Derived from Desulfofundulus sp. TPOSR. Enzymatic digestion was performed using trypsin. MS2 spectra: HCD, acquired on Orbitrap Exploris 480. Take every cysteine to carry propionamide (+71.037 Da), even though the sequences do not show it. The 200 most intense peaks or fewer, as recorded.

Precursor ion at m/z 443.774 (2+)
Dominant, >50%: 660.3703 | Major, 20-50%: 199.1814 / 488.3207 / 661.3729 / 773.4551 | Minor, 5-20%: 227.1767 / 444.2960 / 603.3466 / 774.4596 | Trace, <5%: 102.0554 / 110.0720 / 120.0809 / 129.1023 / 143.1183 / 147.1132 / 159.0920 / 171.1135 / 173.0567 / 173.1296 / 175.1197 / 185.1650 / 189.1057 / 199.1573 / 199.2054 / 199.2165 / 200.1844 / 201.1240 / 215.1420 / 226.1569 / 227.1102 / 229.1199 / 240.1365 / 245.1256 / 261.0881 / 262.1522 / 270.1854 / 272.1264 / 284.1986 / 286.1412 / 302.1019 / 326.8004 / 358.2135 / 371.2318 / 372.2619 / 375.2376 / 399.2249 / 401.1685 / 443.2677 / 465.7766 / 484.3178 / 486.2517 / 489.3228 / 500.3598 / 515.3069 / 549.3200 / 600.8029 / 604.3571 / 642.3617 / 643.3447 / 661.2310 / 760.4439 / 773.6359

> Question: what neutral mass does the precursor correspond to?
With 1.00728 as the proton mass, (m/z − 1.00728) × 2 = 885.533 Da.

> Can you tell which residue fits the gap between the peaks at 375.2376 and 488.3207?
Here the gap is 113.0831, a match for leucine or isoleucine (L/I) with its residue mass of 113.0841.

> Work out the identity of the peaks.
175.1197 y1, 262.1522 y2, 375.2376 y3, 488.3207 y4, 603.3466 y5, 660.3703 y6, 773.4551 y7, 227.1767 b2, 284.1986 b3, 399.2249 b4, 245.1256 y2-NH3, 358.2135 y3-NH3, 642.3617 y6-H2O, 643.3447 y6-NH3, 199.1814 a2, 371.2318 a4, 143.1183 internal LG-CO, 171.1135 internal LG, 173.0567 internal GD, 173.1296 internal IS-CO, 201.1240 internal IS, 229.1199 internal DL, 286.1412 internal LGD, 200.1844 a2 isotope, 489.3228 y4 isotope, 661.3729 y6 isotope, 774.4596 y7 isotope

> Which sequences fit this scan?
{"ILGDLISR": "very strong, 99%"}

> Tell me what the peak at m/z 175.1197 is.
For m/z 175.1197, the assignment is y1: the last residue (R), charge 1+.

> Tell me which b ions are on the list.
b2, b3 and b4.